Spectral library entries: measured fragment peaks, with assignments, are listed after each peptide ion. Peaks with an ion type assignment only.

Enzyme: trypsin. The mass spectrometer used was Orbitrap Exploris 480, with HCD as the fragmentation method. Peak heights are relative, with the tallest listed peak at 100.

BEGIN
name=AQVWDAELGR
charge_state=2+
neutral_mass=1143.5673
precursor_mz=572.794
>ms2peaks
159.093 5 immonium W
172.109 4 a2
175.120 3 y1
183.078 29 b2-NH3
200.104 100 b2
232.142 4 y2
258.162 3 int. VW-CO
282.147 2 b3-NH3
286.158 3 int. VW
299.173 17 b3
302.115 2 int. WD
316.116 2 int. DAE
328.201 1 y3-NH3
345.227 9 y3
401.184 2 int. VWD
415.198 4 y7-NH3^2
423.708 2 y7^2
473.245 1 y8^2
474.270 7 y4
485.254 3 b4
502.199 2 int. WDAE
545.307 36 y5
643.310 2 y6-NH3
660.335 49 y6
828.407 1 y7-H2O
829.385 3 y7-NH3
846.416 100 y7
945.485 81 y8
1056.514 8 y9-NH3
END
Posterior probability: 0.99

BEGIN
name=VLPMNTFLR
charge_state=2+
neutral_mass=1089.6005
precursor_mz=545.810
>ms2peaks
104.054 2 immonium M
120.082 3 immonium F
175.120 8 y1
185.166 45 a2
201.106 21 int. PM-CO
213.160 12 b2
229.100 12 int. PM
288.205 2 y2
343.146 4 int. PMN
391.202 2 y6^2
430.729 4 y7-H2O^2
431.223 8 y7-NH3^2
435.276 3 y3
439.734 87 y7^2
444.196 2 int. PMNT
496.270 10 y8^2
519.296 6 y4-NH3
536.323 7 y4
591.266 2 int. PMNTF
633.331 5 y5-NH3
781.407 43 y6
860.460 2 y7-H2O
861.439 4 y7-NH3
878.460 100 y7
END
Posterior probability: 0.99